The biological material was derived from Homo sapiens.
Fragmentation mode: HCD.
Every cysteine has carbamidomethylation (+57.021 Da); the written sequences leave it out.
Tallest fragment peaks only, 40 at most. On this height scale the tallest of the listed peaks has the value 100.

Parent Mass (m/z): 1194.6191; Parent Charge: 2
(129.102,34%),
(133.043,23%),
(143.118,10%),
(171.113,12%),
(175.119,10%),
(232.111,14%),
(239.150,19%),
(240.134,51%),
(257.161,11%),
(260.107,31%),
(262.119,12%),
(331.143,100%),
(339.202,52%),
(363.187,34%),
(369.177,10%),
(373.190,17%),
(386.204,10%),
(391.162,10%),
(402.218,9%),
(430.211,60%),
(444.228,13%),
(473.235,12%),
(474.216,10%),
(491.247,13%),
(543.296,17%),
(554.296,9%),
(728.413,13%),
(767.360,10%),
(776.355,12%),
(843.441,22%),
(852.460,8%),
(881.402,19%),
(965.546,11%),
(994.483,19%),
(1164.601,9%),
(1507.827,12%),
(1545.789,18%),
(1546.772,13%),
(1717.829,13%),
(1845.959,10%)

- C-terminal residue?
  Serine, written S.

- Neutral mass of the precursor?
  Neutral mass = 2 × (m/z − 1.00728) = 2387.224 Da.

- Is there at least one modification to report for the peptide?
  No modification to report.

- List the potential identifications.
  AVCVLKGDGPVQGIINFEQKES (prob. 99%)

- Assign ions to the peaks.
  * 133.043 = imm C(cam)
* 143.118 = a2
* 171.113 = b2
* 232.111 = internal VC-CO
* 257.161 = internal QK
* 260.107 = internal VC
* 262.119 = internal NF
* 331.143 = b3
* 363.187 = y3
* 369.177 = internal DGPV
* 373.190 = internal CVL
* 386.204 = internal EQK
* 391.162 = internal NFE
* 402.218 = a4
* 430.211 = b4
* 473.235 = y4-H2O
* 474.216 = y4-NH3
* 491.247 = y4
* 543.296 = b5
* 728.413 = b7
* 767.360 = y6
* 843.441 = b8
* 881.402 = y7
* 994.483 = y8
* 1164.601 = y10
* 1507.827 = b15
* 1545.789 = y14
* 1717.829 = y16

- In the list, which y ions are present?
  y3, y4, y6, y7, y8, y10, y14 and y16.